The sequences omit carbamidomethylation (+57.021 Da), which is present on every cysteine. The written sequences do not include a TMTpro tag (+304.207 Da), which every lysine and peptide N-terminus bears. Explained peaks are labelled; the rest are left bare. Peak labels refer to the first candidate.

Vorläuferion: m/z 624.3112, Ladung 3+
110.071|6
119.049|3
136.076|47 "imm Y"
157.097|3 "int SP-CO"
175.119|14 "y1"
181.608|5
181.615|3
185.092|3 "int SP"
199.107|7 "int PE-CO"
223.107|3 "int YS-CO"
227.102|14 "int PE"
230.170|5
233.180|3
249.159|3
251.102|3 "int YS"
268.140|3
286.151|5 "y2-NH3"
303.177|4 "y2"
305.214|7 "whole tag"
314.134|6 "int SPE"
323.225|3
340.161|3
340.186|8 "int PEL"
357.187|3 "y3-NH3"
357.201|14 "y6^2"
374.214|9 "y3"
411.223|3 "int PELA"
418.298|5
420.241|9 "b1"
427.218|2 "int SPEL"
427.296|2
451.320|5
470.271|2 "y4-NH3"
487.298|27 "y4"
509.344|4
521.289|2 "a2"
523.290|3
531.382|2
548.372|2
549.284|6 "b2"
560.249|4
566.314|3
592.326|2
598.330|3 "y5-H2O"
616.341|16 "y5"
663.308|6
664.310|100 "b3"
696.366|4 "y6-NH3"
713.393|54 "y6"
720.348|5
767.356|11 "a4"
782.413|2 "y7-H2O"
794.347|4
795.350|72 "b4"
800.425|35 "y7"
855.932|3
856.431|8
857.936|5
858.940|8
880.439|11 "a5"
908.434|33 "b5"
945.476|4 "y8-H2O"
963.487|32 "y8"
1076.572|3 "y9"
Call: DEDMLYSPELAQR
Confidence: 99%
Modifications: only the fixed ones
Theoretical neutral mass: 1869.9103 Da
Share of listed intensity explained: 85%
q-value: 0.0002
Protein match: WW domain-binding protein 11 (WBP11, Q9Y2W2)
Protein positions: 231-243
Protein's organism: Homo sapiens
Order taken from the database: none

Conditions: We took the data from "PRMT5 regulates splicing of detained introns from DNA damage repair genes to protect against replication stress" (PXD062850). The sample material stems from Homo sapiens. The sample: material: Merkel cell carcinoma cells. Cleavage enzyme: trypsin. Fragmentation: HCD; instrument: Orbitrap Eclipse.